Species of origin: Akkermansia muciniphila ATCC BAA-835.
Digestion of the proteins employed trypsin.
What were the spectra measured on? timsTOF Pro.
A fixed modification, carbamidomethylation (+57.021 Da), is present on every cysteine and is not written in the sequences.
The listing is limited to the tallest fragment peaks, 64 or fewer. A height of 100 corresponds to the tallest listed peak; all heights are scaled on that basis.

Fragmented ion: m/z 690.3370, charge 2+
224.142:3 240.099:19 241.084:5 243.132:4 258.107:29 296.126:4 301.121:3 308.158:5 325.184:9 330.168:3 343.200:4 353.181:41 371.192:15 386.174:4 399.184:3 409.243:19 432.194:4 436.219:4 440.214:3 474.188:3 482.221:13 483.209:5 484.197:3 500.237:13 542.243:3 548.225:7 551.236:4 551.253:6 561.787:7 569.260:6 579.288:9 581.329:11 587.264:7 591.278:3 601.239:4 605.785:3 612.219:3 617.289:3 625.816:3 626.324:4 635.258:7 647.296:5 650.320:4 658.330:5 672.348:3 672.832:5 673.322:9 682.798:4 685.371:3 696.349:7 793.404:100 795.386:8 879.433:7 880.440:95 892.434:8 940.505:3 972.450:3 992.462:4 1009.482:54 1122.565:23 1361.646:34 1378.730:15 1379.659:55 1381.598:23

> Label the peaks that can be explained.
240.10 b2-18 | 241.08 b2-17 | 243.13 LE internal | 258.11 b2 | 343.20 a3 | 353.18 b3-18 | 371.19 b3 | 409.24 y3 | 482.22 b4-18 | 483.21 b4-17 | 500.24 b4 | 561.79 y10(2+) | 569.26 b5-18 | 581.33 y5 | 587.26 b5 | 625.82 y11(2+) | 626.32 y11(2+) iso1 | 696.35 y6 | 793.40 y7 | 880.44 y8 | 992.46 y9-17 | 1009.48 y9 | 1122.57 y10 | 1379.66 parent

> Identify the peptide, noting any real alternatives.
EQLESPDTAYVK
Certainty: very high, 99%

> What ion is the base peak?
The peak at m/z 793.404 is the ion y7, which here means the last 7 residues (PDTAYVK), charge 1+.

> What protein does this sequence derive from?
Uncharacterized protein (Amuc_1128, B2UR69), residues 17 to 28.